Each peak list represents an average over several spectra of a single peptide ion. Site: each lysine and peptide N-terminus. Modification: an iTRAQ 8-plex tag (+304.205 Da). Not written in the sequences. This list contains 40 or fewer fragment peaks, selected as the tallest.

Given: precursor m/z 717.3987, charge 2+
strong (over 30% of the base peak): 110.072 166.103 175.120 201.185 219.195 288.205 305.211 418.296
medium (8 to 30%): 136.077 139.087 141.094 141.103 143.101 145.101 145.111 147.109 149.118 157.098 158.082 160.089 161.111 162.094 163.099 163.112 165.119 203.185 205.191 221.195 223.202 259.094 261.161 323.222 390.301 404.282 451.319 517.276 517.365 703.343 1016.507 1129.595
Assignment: LVVDADNDIR
Confidence in the match: almost certain
Modified residues: only the fixed ones
Elemental formula: C54[13C]7H104N17[15N]O21
Monoisotopic mass: 1432.7829 Da
Share of listed intensity explained: 34%
Source protein: Zinc/cadmium/lead-transporting P-type ATPase (zntA, P37617)
Residues: 88-97
Residues the ladder does not order: V3-D4, A5-D6, N7-D8
Labelled peaks: 175.12 y1 | 288.21 y2 | 305.21 cleaved tag | 390.30 a1 | 418.30 b1 | 517.28 y4 | 517.37 b2 | 703.34 y6 | 1016.51 y9

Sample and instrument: The sample derives from Escherichia coli. Fragmentation was done with HCD.